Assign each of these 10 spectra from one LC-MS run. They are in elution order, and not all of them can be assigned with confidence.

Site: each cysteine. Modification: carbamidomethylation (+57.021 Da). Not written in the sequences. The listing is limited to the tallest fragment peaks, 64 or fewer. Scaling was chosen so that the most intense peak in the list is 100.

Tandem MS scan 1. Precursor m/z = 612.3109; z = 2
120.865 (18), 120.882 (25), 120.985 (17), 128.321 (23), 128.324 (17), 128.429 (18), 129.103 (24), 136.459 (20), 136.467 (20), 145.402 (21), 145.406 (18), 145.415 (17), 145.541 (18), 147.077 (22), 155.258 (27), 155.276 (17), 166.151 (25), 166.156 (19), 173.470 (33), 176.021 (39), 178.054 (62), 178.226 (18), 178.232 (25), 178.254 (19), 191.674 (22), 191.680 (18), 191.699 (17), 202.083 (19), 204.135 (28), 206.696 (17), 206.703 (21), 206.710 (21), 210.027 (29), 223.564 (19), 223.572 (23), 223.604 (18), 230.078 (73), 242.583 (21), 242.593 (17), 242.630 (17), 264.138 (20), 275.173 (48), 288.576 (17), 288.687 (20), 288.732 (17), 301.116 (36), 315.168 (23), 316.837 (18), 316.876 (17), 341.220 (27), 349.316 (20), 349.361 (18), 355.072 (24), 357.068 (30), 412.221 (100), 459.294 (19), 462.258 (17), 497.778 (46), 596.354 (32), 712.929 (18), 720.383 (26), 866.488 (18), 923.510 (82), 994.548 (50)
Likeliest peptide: NDAGGNVHAIAGK (prob. 0.99)
Modified residues: none
Monoisotopic mass: 1222.6054 Da
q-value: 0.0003
Protein match: Large ribosomal subunit protein uL1 (rplA, Q1Q131)
Order taken from the database: N1-D2, G5-V7, A9-I10, G12-K13
Annotation:
120.865 18 ?
120.882 25 ?
120.985 17 ?
128.321 23 ?
128.324 17 ?
128.429 18 ?
129.103 24 y1-H2O+
136.459 20 ?
136.467 20 ?
145.402 21 ?
145.406 18 ?
145.415 17 ?
145.541 18 ?
147.077 22 ?
155.258 27 ?
155.276 17 ?
166.151 25 ?
166.156 19 ?
173.470 33 ?
176.021 39 ?
178.054 62 ?
178.226 18 ?
178.232 25 ?
178.254 19 ?
191.674 22 ?
191.680 18 ?
191.699 17 ?
202.083 19 a2+
204.135 28 y2+
206.696 17 ?
206.703 21 ?
206.710 21 ?
210.027 29 ?
223.564 19 ?
223.572 23 ?
223.604 18 ?
230.078 73 b2+
242.583 21 ?
242.593 17 ?
242.630 17 ?
264.138 20 ?
275.173 48 y3+
288.576 17 ?
288.687 20 ?
288.732 17 ?
301.116 36 b3+
315.168 23 ?
316.837 18 ?
316.876 17 ?
341.220 27 ?
349.316 20 ?
349.361 18 ?
355.072 24 ?
357.068 30 ?
412.221 100 ?
459.294 19 y5+
462.258 17 y10++
497.778 46 y11++
596.354 32 y6+
712.929 18 ?
720.383 26 ?
866.488 18 y9+
923.510 82 y10+
994.548 50 y11+

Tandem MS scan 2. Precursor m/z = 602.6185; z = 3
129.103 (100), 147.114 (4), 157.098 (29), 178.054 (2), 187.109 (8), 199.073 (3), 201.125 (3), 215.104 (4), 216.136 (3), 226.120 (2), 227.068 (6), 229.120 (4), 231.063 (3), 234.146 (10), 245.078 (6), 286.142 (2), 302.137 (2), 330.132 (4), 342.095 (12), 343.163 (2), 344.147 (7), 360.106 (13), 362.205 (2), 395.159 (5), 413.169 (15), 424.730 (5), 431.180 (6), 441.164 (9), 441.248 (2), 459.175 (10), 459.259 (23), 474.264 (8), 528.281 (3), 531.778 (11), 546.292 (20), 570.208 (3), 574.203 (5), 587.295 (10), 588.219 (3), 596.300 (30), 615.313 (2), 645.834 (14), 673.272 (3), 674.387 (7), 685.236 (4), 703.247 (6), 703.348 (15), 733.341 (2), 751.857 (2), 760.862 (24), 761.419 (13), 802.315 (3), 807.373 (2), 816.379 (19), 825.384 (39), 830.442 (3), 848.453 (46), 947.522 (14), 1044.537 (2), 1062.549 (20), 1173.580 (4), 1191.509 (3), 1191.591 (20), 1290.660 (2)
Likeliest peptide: GVEDDVEDVSSKSPQSK (prob. 0.99)
Modified residues: none
Monoisotopic mass: 1804.8327 Da
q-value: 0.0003
Protein match: Sec-independent protein translocase protein TatA (E, Q1Q688)
Order taken from the database: G1-V2
Annotation:
129.103 100 a2+
147.114 4 y1+
157.098 29 b2+
178.054 2 ?
187.109 8 int VS
199.073 3 ?
201.125 3 int VE-CO
215.104 4 int DV
216.136 3 y2-H2O+
226.120 2 int PQ
227.068 6 int ED-H2O
229.120 4 int VE
231.063 3 int DD
234.146 10 y2+
245.078 6 int ED
286.142 2 b3+
302.137 2 int DVS
330.132 4 int DDV
342.095 12 int EDD-H2O
343.163 2 ?
344.147 7 int VED
360.106 13 int EDD
362.205 2 y3+
395.159 5 ?
413.169 15 ?
424.730 5 y8++
431.180 6 int EDVS
441.164 9 ?
441.248 2 y4-H2O+
459.175 10 int VEDD
459.259 23 y4+
474.264 8 y9++
528.281 3 y5-H2O+
531.778 11 y10++
546.292 20 y5+
570.208 3 ?
574.203 5 ?
587.295 10 y11-H2O++
588.219 3 ?
596.300 30 y11++
615.313 2 ?
645.834 14 y12++
673.272 3 ?
674.387 7 y6+
685.236 4 ?
703.247 6 ?
703.348 15 y13++
733.341 2 ?
751.857 2 y14-H2O++
760.862 24 y14++
761.419 13 y7+
802.315 3 ?
807.373 2 ?
816.379 19 y15-H2O++
825.384 39 y15++
830.442 3 y8-H2O+
848.453 46 y8+
947.522 14 y9+
1044.537 2 y10-H2O+
1062.549 20 y10+
1173.580 4 y11-H2O+
1191.509 3 ?
1191.591 20 y11+
1290.660 2 y12+

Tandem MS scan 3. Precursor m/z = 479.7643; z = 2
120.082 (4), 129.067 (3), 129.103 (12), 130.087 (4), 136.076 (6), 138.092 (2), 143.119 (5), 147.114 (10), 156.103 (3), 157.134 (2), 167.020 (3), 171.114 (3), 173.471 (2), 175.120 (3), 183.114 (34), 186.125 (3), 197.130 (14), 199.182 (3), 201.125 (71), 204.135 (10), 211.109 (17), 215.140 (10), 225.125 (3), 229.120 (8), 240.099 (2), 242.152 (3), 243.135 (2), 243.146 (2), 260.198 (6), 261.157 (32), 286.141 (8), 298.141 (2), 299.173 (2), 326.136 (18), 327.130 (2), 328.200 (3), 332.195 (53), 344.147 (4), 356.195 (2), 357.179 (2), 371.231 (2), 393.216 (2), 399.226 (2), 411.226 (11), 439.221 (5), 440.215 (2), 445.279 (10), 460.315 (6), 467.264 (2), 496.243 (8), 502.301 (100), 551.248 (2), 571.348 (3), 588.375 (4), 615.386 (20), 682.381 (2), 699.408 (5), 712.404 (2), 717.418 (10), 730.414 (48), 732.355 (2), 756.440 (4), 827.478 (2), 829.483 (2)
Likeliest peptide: EVDIGIAGGK (prob. 0.99)
Modified residues: none
Monoisotopic mass: 957.5131 Da
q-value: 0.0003
Order taken from the database: none
Annotation:
120.082 4 ?
129.067 3 int AG
129.103 12 y1-H2O+
130.087 4 y1-NH3+
136.076 6 ?
138.092 2 ?
143.119 5 int IG-CO
147.114 10 y1+
156.103 3 ?
157.134 2 ?
167.020 3 ?
171.114 3 int IG
173.471 2 ?
175.120 3 ?
183.114 34 ?
186.125 3 y2-H2O+
197.130 14 ?
199.182 3 ?
201.125 71 a2+
204.135 10 y2+
211.109 17 b2-H2O+
215.140 10 ?
225.125 3 ?
229.120 8 b2+
240.099 2 ?
242.152 3 int GIA
243.135 2 ?
243.146 2 y3-H2O+
260.198 6 ?
261.157 32 y3+
286.141 8 int DIG
298.141 2 ?
299.173 2 int GIAG
326.136 18 b3-H2O+
327.130 2 ?
328.200 3 ?
332.195 53 y4+
344.147 4 b3+
356.195 2 ?
357.179 2 ?
371.231 2 ?
393.216 2 ?
399.226 2 int DIGI
411.226 11 ?
439.221 5 b4-H2O+
440.215 2 ?
445.279 10 y5+
460.315 6 ?
467.264 2 ?
496.243 8 b5-H2O+
502.301 100 y6+
551.248 2 ?
571.348 3 ?
588.375 4 ?
615.386 20 y7+
682.381 2 ?
699.408 5 ?
712.404 2 y8-H2O+
717.418 10 ?
730.414 48 y8+
732.355 2 ?
756.440 4 ?
827.478 2 ?
829.483 2 y9+

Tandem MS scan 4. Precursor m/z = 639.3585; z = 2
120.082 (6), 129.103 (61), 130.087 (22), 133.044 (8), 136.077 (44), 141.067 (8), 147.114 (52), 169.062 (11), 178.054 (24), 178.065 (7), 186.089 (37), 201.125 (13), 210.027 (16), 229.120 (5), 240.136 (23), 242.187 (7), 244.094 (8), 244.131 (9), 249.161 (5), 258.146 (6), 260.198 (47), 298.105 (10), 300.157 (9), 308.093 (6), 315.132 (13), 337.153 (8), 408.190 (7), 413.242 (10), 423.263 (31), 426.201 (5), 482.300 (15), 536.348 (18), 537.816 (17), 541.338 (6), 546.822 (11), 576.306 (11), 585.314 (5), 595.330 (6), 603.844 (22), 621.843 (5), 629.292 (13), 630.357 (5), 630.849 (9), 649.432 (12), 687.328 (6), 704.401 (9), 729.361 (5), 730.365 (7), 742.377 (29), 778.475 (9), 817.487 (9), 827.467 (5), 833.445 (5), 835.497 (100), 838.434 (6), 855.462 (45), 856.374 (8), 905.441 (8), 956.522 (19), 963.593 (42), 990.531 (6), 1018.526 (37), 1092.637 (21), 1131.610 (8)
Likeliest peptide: ANEKGEILYLK (prob. 0.99)
Modified residues: none
Monoisotopic mass: 1276.7027 Da
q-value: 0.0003
Protein match: Efflux pump membrane transporter BepE (acrB, Q1Q0X7)
Order taken from the database: none
Annotation:
120.082 6 ?
129.103 61 y1-H2O+
130.087 22 y1-NH3+
133.044 8 ?
136.077 44 imm(Y)
141.067 8 ?
147.114 52 y1+
169.062 11 b2-NH3+
178.054 24 ?
178.065 7 ?
186.089 37 b2+
201.125 13 ?
210.027 16 ?
229.120 5 ?
240.136 23 int EK-H2O
242.187 7 y2-H2O+
244.094 8 int NE
244.131 9 ?
249.161 5 ?
258.146 6 int EK
260.198 47 y2+
298.105 10 b3-NH3+
300.157 9 int GEI
308.093 6 ?
315.132 13 b3+
337.153 8 ?
408.190 7 ?
413.242 10 int GEIL
423.263 31 y3+
426.201 5 b4-NH3+
482.300 15 y8++
536.348 18 y4+
537.816 17 y9-H2O++
541.338 6 ?
546.822 11 y9++
576.306 11 ?
585.314 5 ?
595.330 6 y10-NH3++
603.844 22 y10++
621.843 5 ?
629.292 13 b6+
630.357 5 precursor-H2O++
630.849 9 precursor-NH3++
649.432 12 y5+
687.328 6 ?
704.401 9 ?
729.361 5 ?
730.365 7 ?
742.377 29 b7+
778.475 9 y6+
817.487 9 y7-H2O+
827.467 5 a8+
833.445 5 ?
835.497 100 y7+
838.434 6 b8-NH3+
855.462 45 b8+
856.374 8 ?
905.441 8 ?
956.522 19 ?
963.593 42 y8+
990.531 6 a9+
1018.526 37 b9+
1092.637 21 y9+
1131.610 8 b10+

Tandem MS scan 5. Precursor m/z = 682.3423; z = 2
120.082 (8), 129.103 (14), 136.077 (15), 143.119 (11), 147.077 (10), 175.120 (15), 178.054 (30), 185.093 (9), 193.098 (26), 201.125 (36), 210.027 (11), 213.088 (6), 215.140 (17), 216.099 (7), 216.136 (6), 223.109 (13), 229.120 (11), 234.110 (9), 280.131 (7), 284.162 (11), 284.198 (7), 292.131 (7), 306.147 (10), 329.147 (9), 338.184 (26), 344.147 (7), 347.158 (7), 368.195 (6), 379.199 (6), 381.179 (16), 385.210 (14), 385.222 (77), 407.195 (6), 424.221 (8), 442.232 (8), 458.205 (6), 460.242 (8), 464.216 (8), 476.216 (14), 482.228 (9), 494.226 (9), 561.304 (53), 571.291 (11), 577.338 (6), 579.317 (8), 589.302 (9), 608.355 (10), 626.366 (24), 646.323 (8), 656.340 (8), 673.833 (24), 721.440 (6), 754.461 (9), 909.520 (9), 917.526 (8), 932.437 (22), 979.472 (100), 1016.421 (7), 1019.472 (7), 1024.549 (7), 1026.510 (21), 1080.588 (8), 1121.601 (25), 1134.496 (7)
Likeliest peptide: RIDPQGVMEYR (prob. 0.90)
Modified residues: none
Monoisotopic mass: 1362.6714 Da
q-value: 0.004
Order taken from the database: R1-D3, P4-E9
Annotation:
120.082 8 ?
129.103 14 ?
136.077 15 imm(Y)
143.119 11 ?
147.077 10 ?
175.120 15 y1+
178.054 30 ?
185.093 9 ?
193.098 26 ?
201.125 36 ?
210.027 11 ?
213.088 6 ?
215.140 17 ?
216.099 7 ?
216.136 6 ?
223.109 13 ?
229.120 11 ?
234.110 9 ?
280.131 7 ?
284.162 11 ?
284.198 7 ?
292.131 7 ?
306.147 10 ?
329.147 9 ?
338.184 26 y2+
344.147 7 ?
347.158 7 ?
368.195 6 b3-NH3+
379.199 6 ?
381.179 16 ?
385.210 14 ?
385.222 77 b3+
407.195 6 ?
424.221 8 ?
442.232 8 ?
458.205 6 ?
460.242 8 ?
464.216 8 ?
476.216 14 ?
482.228 9 ?
494.226 9 ?
561.304 53 ?
571.291 11 ?
577.338 6 ?
579.317 8 ?
589.302 9 ?
608.355 10 ?
626.366 24 ?
646.323 8 ?
656.340 8 ?
673.833 24 precursor-NH3++
721.440 6 ?
754.461 9 ?
909.520 9 ?
917.526 8 ?
932.437 22 ?
979.472 100 y8+
1016.421 7 ?
1019.472 7 ?
1024.549 7 ?
1026.510 21 b9+
1080.588 8 ?
1121.601 25 ?
1134.496 7 ?
Apparently also in the isolation window: GIIYYKPVTPGR [z=2] - b3+ 284.198, y6+ 626.366, y7+ 754.461, y8+ 917.526, y9+ 1080.588

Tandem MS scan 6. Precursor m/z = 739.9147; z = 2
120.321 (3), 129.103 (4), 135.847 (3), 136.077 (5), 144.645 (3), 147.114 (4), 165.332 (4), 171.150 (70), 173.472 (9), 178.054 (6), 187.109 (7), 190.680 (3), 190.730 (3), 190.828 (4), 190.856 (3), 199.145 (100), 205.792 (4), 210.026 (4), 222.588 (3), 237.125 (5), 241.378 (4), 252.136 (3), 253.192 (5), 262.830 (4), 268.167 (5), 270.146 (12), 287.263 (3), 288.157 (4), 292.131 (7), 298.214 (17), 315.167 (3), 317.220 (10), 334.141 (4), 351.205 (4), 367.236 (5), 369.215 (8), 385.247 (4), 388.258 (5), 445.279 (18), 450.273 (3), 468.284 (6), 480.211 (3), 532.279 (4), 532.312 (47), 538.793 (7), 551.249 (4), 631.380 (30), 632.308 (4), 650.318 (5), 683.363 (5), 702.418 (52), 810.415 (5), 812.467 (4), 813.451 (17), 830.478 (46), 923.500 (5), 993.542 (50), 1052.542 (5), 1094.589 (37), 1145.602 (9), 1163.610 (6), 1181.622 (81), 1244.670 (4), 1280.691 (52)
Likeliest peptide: VVVSTYQAVSGAGLK (prob. 0.99)
Modified residues: none
Monoisotopic mass: 1477.8140 Da
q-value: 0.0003
Protein match: Aspartate-semialdehyde dehydrogenase (asd, Q1Q2L9)
Order taken from the database: G13-L14
Annotation:
120.321 3 ?
129.103 4 y1-H2O+
135.847 3 ?
136.077 5 imm(Y)
144.645 3 ?
147.114 4 y1+
165.332 4 ?
171.150 70 a2+
173.472 9 ?
178.054 6 ?
187.109 7 int VS
190.680 3 ?
190.730 3 ?
190.828 4 ?
190.856 3 ?
199.145 100 b2+
205.792 4 ?
210.026 4 ?
222.588 3 ?
237.125 5 ?
241.378 4 ?
252.136 3 ?
253.192 5 ?
262.830 4 ?
268.167 5 ?
270.146 12 int VST-H2O
287.263 3 ?
288.157 4 int VST
292.131 7 int YQ
298.214 17 b3+
315.167 3 int AVSG
317.220 10 y3+
334.141 4 ?
351.205 4 ?
367.236 5 b4-H2O+
369.215 8 ?
385.247 4 b4+
388.258 5 y4+
445.279 18 y5+
450.273 3 ?
468.284 6 b5-H2O+
480.211 3 int STYQ
532.279 4 ?
532.312 47 y6+
538.793 7 y11-H2O++
551.249 4 ?
631.380 30 y7+
632.308 4 ?
650.318 5 ?
683.363 5 ?
702.418 52 y8+
810.415 5 ?
812.467 4 y9-H2O+
813.451 17 y9-NH3+
830.478 46 y9+
923.500 5 ?
993.542 50 y10+
1052.542 5 ?
1094.589 37 y11+
1145.602 9 ?
1163.610 6 y12-H2O+
1181.622 81 y12+
1244.670 4 ?
1280.691 52 y13+

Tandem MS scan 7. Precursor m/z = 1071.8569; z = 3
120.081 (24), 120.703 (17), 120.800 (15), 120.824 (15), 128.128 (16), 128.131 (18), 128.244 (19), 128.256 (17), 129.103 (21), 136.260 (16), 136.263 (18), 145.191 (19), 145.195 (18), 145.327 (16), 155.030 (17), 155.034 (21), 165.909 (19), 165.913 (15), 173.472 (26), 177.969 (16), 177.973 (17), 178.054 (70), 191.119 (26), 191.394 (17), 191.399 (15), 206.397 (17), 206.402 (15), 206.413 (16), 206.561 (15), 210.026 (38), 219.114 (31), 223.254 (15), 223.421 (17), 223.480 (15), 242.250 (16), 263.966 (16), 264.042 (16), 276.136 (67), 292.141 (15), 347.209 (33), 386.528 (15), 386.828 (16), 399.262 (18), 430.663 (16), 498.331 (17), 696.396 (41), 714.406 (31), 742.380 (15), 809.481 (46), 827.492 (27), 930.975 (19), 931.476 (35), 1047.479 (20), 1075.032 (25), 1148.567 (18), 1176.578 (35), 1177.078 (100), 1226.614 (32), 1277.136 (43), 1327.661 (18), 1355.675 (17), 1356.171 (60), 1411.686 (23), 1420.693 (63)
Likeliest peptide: AFGVEGTTVGFATDGANNRIDIHQGYFDLK (prob. 0.60) or other (prob. 0.40)
Annotation:
120.081 24 imm(F)
120.703 17 ?
120.800 15 ?
120.824 15 ?
128.128 16 ?
128.131 18 ?
128.244 19 ?
128.256 17 ?
129.103 21 y1-H2O+
136.260 16 ?
136.263 18 ?
145.191 19 ?
145.195 18 ?
145.327 16 ?
155.030 17 ?
155.034 21 ?
165.909 19 ?
165.913 15 ?
173.472 26 ?
177.969 16 ?
177.973 17 ?
178.054 70 ?
191.119 26 a2+
191.394 17 ?
191.399 15 ?
206.397 17 ?
206.402 15 ?
206.413 16 ?
206.561 15 ?
210.026 38 ?
219.114 31 b2+
223.254 15 ?
223.421 17 ?
223.480 15 ?
242.250 16 ?
263.966 16 ?
264.042 16 ?
276.136 67 b3+
292.141 15 ?
347.209 33 ?
386.528 15 ?
386.828 16 ?
399.262 18 ?
430.663 16 ?
498.331 17 ?
696.396 41 ?
714.406 31 ?
742.380 15 y6+
809.481 46 ?
827.492 27 ?
930.975 19 y16++
931.476 35 y16++ isotope
1047.479 20 ?
1075.032 25 ?
1148.567 18 ?
1176.578 35 y21++
1177.078 100 ?
1226.614 32 ?
1277.136 43 ?
1327.661 18 ?
1355.675 17 y25++
1356.171 60 ?
1411.686 23 ?
1420.693 63 ?

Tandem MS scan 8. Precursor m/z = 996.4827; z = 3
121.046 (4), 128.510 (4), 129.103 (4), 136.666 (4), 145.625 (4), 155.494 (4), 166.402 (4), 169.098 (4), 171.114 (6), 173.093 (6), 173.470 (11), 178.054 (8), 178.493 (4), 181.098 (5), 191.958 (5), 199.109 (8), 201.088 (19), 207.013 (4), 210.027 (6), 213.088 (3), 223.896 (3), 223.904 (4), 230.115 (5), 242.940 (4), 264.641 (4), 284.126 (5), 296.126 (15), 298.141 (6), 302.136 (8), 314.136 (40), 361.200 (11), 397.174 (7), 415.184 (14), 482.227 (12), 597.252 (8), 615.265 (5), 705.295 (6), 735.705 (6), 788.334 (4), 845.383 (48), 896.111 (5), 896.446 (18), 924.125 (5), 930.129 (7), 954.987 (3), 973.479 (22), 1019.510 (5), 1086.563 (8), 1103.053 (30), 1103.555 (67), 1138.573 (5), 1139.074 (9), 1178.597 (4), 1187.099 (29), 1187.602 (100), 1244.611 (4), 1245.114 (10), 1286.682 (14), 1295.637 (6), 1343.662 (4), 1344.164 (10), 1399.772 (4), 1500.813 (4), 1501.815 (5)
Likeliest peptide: AETPTDPAPAEMFETIVTLKPEEEWR (prob. 0.99)
Modified residues: none
Monoisotopic mass: 2986.4270 Da
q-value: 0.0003
Protein match: Cobalt-zinc-cadmium resistance protein CzcA (czcA, Q1Q4X2)
Order taken from the database: A1-E2, P4-T5, P9-E14, P21-E24, W25-R26
Annotation:
121.046 4 ?
128.510 4 ?
129.103 4 ?
136.666 4 ?
145.625 4 ?
155.494 4 ?
166.402 4 ?
169.098 4 int PA
171.114 6 int TP-CO
173.093 6 a2+
173.470 11 ?
178.054 8 ?
178.493 4 ?
181.098 5 int TP-H2O
191.958 5 ?
199.109 8 int TP
201.088 19 b2+
207.013 4 ?
210.027 6 ?
213.088 3 int DP
223.896 3 ?
223.904 4 ?
230.115 5 ?
242.940 4 ?
264.641 4 ?
284.126 5 b3-H2O+
296.126 15 int PTD-H2O
298.141 6 int PAE
302.136 8 b3+
314.136 40 int PTD
361.200 11 y2+
397.174 7 ?
415.184 14 int TPTD
482.227 12 b5-H2O+
597.252 8 b6-H2O+
615.265 5 b6+
705.295 6 int PAEMFE
735.705 6 ?
788.334 4 ?
845.383 48 y6+
896.111 5 y23+++
896.446 18 ?
924.125 5 ?
930.129 7 ?
954.987 3 ?
973.479 22 y7+
1019.510 5 ?
1086.563 8 y8+
1103.053 30 y18++
1103.555 67 y18++ isotope
1138.573 5 y19++
1139.074 9 y19++ isotope
1178.597 4 y20-NH3++
1187.099 29 y20++
1187.602 100 y9+
1244.611 4 y21++
1245.114 10 y21++ isotope
1286.682 14 y10+
1295.637 6 ?
1343.662 4 y23++
1344.164 10 y23++ isotope
1399.772 4 y11+
1500.813 4 y12+
1501.815 5 y12+ isotope

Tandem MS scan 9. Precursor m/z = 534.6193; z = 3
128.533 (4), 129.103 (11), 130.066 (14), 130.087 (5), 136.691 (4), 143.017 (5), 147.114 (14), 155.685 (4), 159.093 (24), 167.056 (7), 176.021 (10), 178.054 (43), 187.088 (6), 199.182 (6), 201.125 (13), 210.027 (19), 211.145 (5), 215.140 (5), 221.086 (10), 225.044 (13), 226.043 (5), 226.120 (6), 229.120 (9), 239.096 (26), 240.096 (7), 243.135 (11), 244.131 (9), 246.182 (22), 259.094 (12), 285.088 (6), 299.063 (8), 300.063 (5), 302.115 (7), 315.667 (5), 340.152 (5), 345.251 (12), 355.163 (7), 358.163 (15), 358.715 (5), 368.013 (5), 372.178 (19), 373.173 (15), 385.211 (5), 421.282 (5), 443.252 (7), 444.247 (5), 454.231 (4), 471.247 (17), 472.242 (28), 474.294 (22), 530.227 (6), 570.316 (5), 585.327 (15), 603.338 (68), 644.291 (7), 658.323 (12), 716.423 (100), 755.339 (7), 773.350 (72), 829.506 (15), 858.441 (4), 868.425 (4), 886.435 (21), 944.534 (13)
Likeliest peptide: DKEVWDILEEVVK (prob. 0.99)
Modified residues: none
Monoisotopic mass: 1600.8348 Da
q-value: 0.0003
Protein match: DNA-directed RNA polymerase subunit beta' (rpoC, Q1Q127)
Order taken from the database: D1-K2
Annotation:
128.533 4 ?
129.103 11 y1-H2O+
130.066 14 ?
130.087 5 y1-NH3+
136.691 4 ?
143.017 5 ?
147.114 14 y1+
155.685 4 ?
159.093 24 imm(W)
167.056 7 ?
176.021 10 ?
178.054 43 ?
187.088 6 b3++
199.182 6 ?
201.125 13 int EV-CO
210.027 19 ?
211.145 5 ?
215.140 5 int LE-CO
221.086 10 ?
225.044 13 ?
226.043 5 ?
226.120 6 b2-H2O+
229.120 9 int EV
239.096 26 ?
240.096 7 ?
243.135 11 int LE
244.131 9 b2+
246.182 22 y2+
259.094 12 int EE
285.088 6 ?
299.063 8 ?
300.063 5 ?
302.115 7 int WD
315.667 5 ?
340.152 5 int EEV-H2O
345.251 12 y3+
355.163 7 b3-H2O+
358.163 15 int EEV
358.715 5 y6++
368.013 5 ?
372.178 19 int LEE
373.173 15 b3+
385.211 5 ?
421.282 5 ?
443.252 7 ?
444.247 5 a4+
454.231 4 b4-H2O+
471.247 17 int DILE
472.242 28 b4+
474.294 22 y4+
530.227 6 int EVWD
570.316 5 ?
585.327 15 y5-H2O+
603.338 68 y5+
644.291 7 ?
658.323 12 b5+
716.423 100 y6+
755.339 7 b6-H2O+
773.350 72 b6+
829.506 15 y7+
858.441 4 a7+
868.425 4 b7-H2O+
886.435 21 b7+
944.534 13 y8+

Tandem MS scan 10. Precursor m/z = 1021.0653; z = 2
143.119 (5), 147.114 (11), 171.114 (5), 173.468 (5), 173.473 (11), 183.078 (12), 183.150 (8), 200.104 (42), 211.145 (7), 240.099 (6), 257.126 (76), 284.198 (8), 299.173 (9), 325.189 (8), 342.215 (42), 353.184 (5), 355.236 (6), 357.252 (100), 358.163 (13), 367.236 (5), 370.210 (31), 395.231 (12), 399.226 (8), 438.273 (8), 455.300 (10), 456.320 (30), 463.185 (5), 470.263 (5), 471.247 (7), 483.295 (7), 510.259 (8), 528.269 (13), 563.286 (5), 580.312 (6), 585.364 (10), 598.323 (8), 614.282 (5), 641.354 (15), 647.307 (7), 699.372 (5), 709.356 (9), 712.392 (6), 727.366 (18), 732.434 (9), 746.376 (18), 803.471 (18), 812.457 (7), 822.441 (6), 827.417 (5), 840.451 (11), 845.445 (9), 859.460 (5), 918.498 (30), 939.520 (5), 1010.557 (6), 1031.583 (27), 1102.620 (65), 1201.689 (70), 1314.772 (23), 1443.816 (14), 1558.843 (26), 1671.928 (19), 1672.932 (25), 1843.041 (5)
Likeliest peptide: AQGILDEIVALDAFEVPIK (prob. 0.99)
Modified residues: none
Monoisotopic mass: 2040.1143 Da
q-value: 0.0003
Protein match: Putative hydroxylamine oxidoreductase hao (hao, Q1Q5N7)
Order taken from the database: A1-Q2, P17-I18
Annotation:
143.119 5 int GI-CO
147.114 11 y1+
171.114 5 int GI
173.468 5 ?
173.473 11 ?
183.078 12 b2-NH3+
183.150 8 int PI-CO
200.104 42 b2+
211.145 7 int PI
240.099 6 b3-NH3+
257.126 76 b3+
284.198 8 int GIL
299.173 9 int QGI
325.189 8 ?
342.215 42 a4+
353.184 5 b4-NH3+
355.236 6 ?
357.252 100 y3+
358.163 13 int LDE
367.236 5 ?
370.210 31 b4+
395.231 12 ?
399.226 8 int GILD
438.273 8 ?
455.300 10 a5+
456.320 30 y4+
463.185 5 int DAFE
470.263 5 ?
471.247 7 int ILDE
483.295 7 b5+
510.259 8 ?
528.269 13 ?
563.286 5 ?
580.312 6 b6-H2O+
585.364 10 y5+
598.323 8 b6+
614.282 5 ?
641.354 15 ?
647.307 7 ?
699.372 5 a7+
709.356 9 b7-H2O+
712.392 6 ?
727.366 18 b7+
732.434 9 y6+
746.376 18 ?
803.471 18 y7+
812.457 7 a8+
822.441 6 b8-H2O+
827.417 5 ?
840.451 11 b8+
845.445 9 ?
859.460 5 ?
918.498 30 y8+
939.520 5 b9+
1010.557 6 b10+
1031.583 27 y9+
1102.620 65 y10+
1201.689 70 y11+
1314.772 23 y12+
1443.816 14 y13+
1558.843 26 y14+
1671.928 19 y15+
1672.932 25 y15+ isotope
1843.041 5 ?

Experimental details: The sample is from Candidatus Kuenenia stuttgartensis. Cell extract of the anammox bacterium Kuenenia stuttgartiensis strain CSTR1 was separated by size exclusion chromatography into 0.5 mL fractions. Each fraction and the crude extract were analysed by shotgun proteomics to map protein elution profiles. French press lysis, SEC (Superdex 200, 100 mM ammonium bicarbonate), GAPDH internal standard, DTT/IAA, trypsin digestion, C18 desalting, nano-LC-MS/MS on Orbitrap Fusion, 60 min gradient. Experimental condition: run type: fraction series; strain: CSTR1; material: cell extract; extract: size exclusion fraction F3 (0.5 mL); fraction: F3. Enzyme used for proteolysis: trypsin. The measurements used Orbitrap Fusion as the mass spectrometer and HCD for fragmentation.